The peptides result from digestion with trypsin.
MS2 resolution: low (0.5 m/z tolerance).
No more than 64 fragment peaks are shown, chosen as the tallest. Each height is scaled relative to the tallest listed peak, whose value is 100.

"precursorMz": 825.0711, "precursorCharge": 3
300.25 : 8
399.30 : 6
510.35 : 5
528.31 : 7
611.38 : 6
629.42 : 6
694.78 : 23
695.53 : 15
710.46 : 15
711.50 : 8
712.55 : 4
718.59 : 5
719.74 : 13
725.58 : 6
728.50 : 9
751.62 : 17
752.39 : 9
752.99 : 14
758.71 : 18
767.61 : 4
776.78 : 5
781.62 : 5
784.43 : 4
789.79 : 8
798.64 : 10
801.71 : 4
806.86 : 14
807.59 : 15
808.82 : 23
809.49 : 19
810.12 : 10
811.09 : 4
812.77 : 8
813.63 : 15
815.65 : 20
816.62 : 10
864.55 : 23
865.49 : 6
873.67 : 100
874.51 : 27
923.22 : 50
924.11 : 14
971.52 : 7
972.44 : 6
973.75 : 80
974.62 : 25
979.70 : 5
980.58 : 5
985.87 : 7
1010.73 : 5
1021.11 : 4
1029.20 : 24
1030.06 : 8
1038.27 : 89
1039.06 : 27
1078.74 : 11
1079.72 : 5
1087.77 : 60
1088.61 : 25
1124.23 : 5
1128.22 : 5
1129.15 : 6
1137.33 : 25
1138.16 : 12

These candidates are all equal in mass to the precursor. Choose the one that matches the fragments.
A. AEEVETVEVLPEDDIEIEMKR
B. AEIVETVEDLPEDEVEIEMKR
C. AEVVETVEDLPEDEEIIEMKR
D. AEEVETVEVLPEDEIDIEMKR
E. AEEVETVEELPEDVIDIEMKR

It is C, AEVVETVEDLPEDEEIIEMKR. Totals of matched b and y ions: 2 for A, 2 for B, 16 for C, 2 for D and 3 for E.

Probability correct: 0.99
What each peak is:
y11++	694.78
y12++	751.62
y13++	808.82
y14++	873.67
y15++	923.22
y16++	973.75
y17++	1038.27
y18++	1087.77
y19++	1137.33
y19+++	758.71
b3+	300.25
b4+	399.30
b5+	528.31
b6+	629.42
b7+	728.50
y14-H2O++	864.55
y17-H2O++	1029.20
y18-H2O++	1078.74
b5-H2O+	510.35
b6-H2O+	611.38
b7-H2O+	710.46
b7-H2O+ M+1	711.50